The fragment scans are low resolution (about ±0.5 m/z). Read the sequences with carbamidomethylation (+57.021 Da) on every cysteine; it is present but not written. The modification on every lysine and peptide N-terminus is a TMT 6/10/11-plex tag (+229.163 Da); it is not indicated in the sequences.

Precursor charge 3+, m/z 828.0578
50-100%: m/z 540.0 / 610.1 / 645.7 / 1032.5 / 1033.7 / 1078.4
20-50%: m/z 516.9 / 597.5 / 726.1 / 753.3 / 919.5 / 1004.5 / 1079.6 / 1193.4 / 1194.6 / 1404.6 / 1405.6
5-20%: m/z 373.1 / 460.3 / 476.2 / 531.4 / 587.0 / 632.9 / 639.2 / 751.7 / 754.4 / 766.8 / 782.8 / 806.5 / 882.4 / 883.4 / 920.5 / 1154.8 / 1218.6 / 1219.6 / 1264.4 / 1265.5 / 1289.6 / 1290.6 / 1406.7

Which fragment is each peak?
| m/z | ion |
|---|---|
| 476.2 | y4 |
| 639.2 | y5 +Y |
| 753.3 | y6 +N |
| 882.4 | y7 +E |
| 1078.4 | y9 +PV |
| 540.0 | y9²⁺ |
| 1193.4 | y10 +D |
| 597.5 | y10²⁺ |
| 1264.4 | y11 +A |
| 632.9 | y11²⁺ |
| 726.1 | y12²⁺ +W |
| 782.8 | y13²⁺ +L |
| 806.5 | b5 |
| 919.5 | b6 +L |
| 460.3 | b6²⁺ |
| 1032.5 | b7 +L |
| 516.9 | b7²⁺ |
| 1218.6 | b8 +W |
| 1289.6 | b9 +A |
| 645.7 | b9²⁺ |
| 1404.6 | b10 +D |
| 751.7 | b11²⁺ +P |
| 1154.8 | b18²⁺ |
| 754.4 | y6+i |
| 883.4 | y7+i |
| 920.5 | b6+i |
| 1033.7 | b7+i |
| 1079.6 | y9+i |
| 1194.6 | y10+i |
| 1219.6 | b8+i |
| 1265.5 | y11+i |
| 1290.6 | b9+i |
| 1405.6 | b10+i |

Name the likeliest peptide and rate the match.
GLMCDLLWADPVENYDDAR, probability 0.99

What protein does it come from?
Serine/threonine-protein phosphatase 2B catalytic subunit A1 (CNA1, P23287), residues 254 to 272.